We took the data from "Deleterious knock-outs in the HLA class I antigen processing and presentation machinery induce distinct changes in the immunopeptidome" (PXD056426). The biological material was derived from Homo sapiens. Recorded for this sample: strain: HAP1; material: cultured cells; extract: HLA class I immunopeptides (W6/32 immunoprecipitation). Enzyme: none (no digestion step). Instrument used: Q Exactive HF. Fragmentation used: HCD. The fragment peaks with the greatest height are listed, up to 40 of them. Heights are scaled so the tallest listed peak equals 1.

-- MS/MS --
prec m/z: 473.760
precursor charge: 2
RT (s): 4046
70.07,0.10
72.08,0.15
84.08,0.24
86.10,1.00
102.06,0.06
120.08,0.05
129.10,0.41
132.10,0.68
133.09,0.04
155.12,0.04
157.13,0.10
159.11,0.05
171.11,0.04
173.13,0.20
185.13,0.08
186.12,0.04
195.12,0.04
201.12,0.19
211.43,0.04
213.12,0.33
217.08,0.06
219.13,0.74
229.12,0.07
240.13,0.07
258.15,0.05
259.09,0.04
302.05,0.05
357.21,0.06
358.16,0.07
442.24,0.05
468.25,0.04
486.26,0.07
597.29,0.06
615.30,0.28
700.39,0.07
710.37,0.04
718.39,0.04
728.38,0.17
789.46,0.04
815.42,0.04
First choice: EEVLSGISL
Estimated confidence: 95%
Chemical formula: C41H71N9O16
Intensity explained: 65%
From protein: Dynein axonemal heavy chain 17 (DNAH17, Q9UFH2)
Protein positions: 367-375
Measured neutral mass: 945.505 Da
Order taken from the database: L4-G6
Identified fragments: 86.10 -> imm L/I, 219.13 -> y2+, 132.10 -> y1+, 615.30 -> b6+, 201.12 -> y2-H2O+, 728.38 -> b7+, 72.08 -> imm V, 229.12 -> int. EV, 240.13 -> int. LSG-H2O, 358.16 -> b3+, 700.39 -> a7+, 102.06 -> a1+, 597.29 -> b6-H2O+, 357.21 -> int. VLSG, 258.15 -> int. LSG, 171.11 -> int. GI, 259.09 -> b2+, 815.42 -> b8+, 710.37 -> b7-H2O+